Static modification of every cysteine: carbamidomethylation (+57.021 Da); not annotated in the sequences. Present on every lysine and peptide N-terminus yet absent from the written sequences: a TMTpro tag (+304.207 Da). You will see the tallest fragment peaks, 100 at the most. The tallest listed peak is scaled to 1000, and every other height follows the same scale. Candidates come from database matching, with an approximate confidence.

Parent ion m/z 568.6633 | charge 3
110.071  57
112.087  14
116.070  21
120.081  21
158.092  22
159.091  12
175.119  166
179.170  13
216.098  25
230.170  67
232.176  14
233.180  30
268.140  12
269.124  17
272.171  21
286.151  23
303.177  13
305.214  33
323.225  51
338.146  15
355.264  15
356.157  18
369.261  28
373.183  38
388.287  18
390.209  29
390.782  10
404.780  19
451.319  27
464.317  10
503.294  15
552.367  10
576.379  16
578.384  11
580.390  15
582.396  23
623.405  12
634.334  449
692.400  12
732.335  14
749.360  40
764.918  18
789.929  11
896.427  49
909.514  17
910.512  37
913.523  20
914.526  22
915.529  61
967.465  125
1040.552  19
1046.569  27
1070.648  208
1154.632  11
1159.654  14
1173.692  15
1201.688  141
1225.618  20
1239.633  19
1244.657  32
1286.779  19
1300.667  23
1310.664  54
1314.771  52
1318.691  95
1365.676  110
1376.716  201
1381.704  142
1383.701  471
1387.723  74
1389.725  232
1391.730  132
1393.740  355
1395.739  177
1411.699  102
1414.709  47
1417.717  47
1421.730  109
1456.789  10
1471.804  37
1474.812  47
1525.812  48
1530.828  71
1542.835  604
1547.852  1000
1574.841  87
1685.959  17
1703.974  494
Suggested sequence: KAFDMISQR
Probability correct: 0.99
Mods: only the fixed ones
Formula: C63[13C]14H128N16[15N]4O20S
Mass error: -0.3 ppm
Cleavages seen: 8 of 8
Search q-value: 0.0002
Species: Rattus norvegicus
Observed mass: 1702.968 Da
Annotation: 112.087 is imm. R-NH3; 120.081 is imm. F; 158.092 is y1-NH3; 175.119 is y1; 286.151 is y2-NH3; 303.177 is y2; 305.214 is tag ion; 369.261 is b1^2+; 373.183 is y3-NH3; 390.209 is y3; 404.780 is b2^2+; 503.294 is y4; 634.334 is y5; 692.400 is b7-H2O^2+; 732.335 is y6-NH3; 749.360 is y6; 896.427 is y7; 967.465 is y8; 1070.648 is b4; 1173.692 is a5; 1201.688 is b5; 1286.779 is a6; 1314.771 is b6; 1703.974 is prec

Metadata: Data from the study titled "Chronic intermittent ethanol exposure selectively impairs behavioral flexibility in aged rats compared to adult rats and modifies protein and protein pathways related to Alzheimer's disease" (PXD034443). Sample: Rattus norvegicus. Sample details: material: hippocampus; time: young adult (8 weeks old at start); tmt mix: ethanol gavage and water gavage rats; fraction: 17. Proteins were subjected to digestion with trypsin. Run on Q Exactive HF.